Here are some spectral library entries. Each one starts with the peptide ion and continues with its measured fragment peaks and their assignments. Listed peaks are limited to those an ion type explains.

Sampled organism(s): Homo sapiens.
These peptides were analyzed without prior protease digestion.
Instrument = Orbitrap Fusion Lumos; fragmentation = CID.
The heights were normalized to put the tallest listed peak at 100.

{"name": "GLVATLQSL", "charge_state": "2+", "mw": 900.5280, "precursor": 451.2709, "peak_list": {"219.134": [42, "y_2"], "270.181": [26, "b_3"], "341.220": [66, "b_4"], "347.193": [73, "y_3"], "424.256": [58, "b_5-18"], "460.277": [100, "y_4"], "537.342": [36, "b_6-18"], "555.351": [65, "b_6"], "561.326": [81, "y_5"], "632.363": [44, "y_6"], "683.411": [46, "b_7"]}}
Match probability: 0.99

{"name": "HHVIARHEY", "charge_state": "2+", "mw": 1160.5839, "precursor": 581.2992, "peak_list": {"237.135": [9, "internal HV"], "275.126": [53, "b_2"], "356.183": [33, "b_3-18"], "426.241": [6, "b_7^2"], "448.185": [5, "y_3"], "487.279": [4, "b_4"], "490.763": [32, "b_8^2"], "503.762": [3, "y_8-18^2"], "512.771": [100, "y_8^2"], "558.318": [4, "b_5"], "604.285": [4, "y_4"], "675.323": [13, "y_5"], "714.419": [11, "b_6"], "788.408": [72, "y_6"], "887.476": [99, "y_7"]}}
Match probability: 0.99

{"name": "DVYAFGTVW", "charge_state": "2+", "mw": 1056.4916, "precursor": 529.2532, "peak_list": {"187.108": [4, "a_2"], "205.098": [22, "y_1"], "215.103": [5, "b_2"], "449.204": [32, "b_4"], "462.236": [90, "y_4"], "596.272": [100, "b_5"], "609.305": [44, "y_5"], "680.341": [10, "y_6"], "754.347": [7, "b_7"], "835.400": [34, "b_8-18"], "843.407": [8, "y_7"], "853.412": [55, "b_8"]}}
Match probability: 0.99

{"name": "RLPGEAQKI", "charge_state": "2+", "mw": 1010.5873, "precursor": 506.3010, "peak_list": {"200.104": [2, "internal AQ"], "242.198": [5, "a_2"], "243.171": [2, "y_2-17"], "253.166": [1, "b_2-17"], "260.197": [13, "y_2"], "270.193": [12, "b_2"], "312.678": [3, "b_6^2"], "328.198": [2, "internal AQK"], "370.246": [2, "y_3-18"], "371.230": [2, "y_3-17"], "376.708": [1, "b_7^2"], "388.256": [1, "y_3"], "424.264": [2, "b_4"], "431.749": [2, "b_8-18^2"], "432.242": [4, "b_8-17^2"], "440.755": [2, "b_8^2"], "459.293": [9, "y_4"], "483.221": [1, "internal PGEAQ"], "553.311": [33, "b_5"], "596.353": [1, "a_6"], "611.317": [9, "internal PGEAQK"], "624.348": [25, "b_6"], "724.411": [4, "a_7"], "735.384": [2, "b_7-17"], "742.411": [8, "y_7"], "752.407": [100, "b_7"], "855.496": [2, "y_8"], "880.502": [11, "b_8"]}}
Match probability: 0.99

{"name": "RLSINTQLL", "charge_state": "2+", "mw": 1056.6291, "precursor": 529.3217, "peak_list": {"245.187": [9, "y_2"], "398.228": [7, "b_7-18^2"], "398.725": [1, "b_7-17^2"], "407.233": [7, "b_7^2"], "428.251": [7, "internal LSIN"], "454.770": [48, "b_8-18^2"], "455.266": [25, "b_8-17^2"], "463.774": [100, "b_8^2"], "470.307": [3, "b_4"], "474.292": [3, "y_4"], "584.355": [4, "b_5"], "588.336": [2, "y_5"], "685.397": [5, "b_6"], "795.446": [2, "b_7-18"], "813.460": [32, "b_7"], "926.540": [15, "b_8"]}}
Match probability: 0.99